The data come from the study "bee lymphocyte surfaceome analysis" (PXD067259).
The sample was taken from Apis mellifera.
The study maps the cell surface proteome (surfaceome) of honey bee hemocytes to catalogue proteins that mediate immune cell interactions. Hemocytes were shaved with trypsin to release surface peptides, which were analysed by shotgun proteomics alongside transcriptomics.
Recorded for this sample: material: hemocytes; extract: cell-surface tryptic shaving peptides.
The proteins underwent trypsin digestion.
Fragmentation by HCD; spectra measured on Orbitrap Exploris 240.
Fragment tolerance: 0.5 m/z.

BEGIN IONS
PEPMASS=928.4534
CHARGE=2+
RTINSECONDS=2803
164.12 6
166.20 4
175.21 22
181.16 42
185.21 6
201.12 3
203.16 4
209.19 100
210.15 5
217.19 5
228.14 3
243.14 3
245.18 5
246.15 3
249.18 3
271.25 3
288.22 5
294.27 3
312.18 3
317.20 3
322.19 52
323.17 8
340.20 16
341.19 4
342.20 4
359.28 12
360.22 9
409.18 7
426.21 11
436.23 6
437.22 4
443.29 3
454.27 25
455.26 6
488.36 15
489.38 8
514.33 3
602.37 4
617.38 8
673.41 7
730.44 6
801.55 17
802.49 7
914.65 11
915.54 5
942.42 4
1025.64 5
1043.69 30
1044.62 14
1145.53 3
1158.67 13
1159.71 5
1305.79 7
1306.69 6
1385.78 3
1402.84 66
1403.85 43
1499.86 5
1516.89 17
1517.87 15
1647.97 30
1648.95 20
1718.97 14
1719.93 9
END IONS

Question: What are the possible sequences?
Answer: HAMNPFDEIAIEEAIR, very strong, 99%

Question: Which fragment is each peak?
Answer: y1 +R (175.21); y2 +I (288.22); y3 +A (359.28); y4 +E (488.36); y5 +E (617.38); y6 +I (730.44); y7 +A (801.55); y8 +I (914.65); y9 +E (1043.69); y10 +D (1158.67); y11 +F (1305.79); y12 +P (1402.84); y13 +N (1516.89); y14 +M (1647.97); y15 +A (1718.97); b2 +HA (209.19); b3 +M (340.20); b4 +N (454.27); b8 (942.42); y2-NH3 (271.25); y9-H2O (1025.64); y12-NH3 (1385.78); y13-NH3 (1499.86); b3-H2O (322.19); b4-H2O (436.23); a2 (181.16); a3 (312.18); a4 (426.21); b4 M+1 (455.26); y7 M+1 (802.49); y8 M+1 (915.54); y9 M+1 (1044.62); y10 M+1 (1159.71); y11 M+1 (1306.69); y12 M+1 (1403.85); y13 M+1 (1517.87); y14 M+1 (1648.95); y15 M+1 (1719.93)

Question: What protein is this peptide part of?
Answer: Electron transfer flavoprotein subunit beta (410308, A0A7M7R479), residues 34 to 49.

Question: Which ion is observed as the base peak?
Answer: It is b2 at m/z 209.19: the first 2 residues (HA), charge 1+.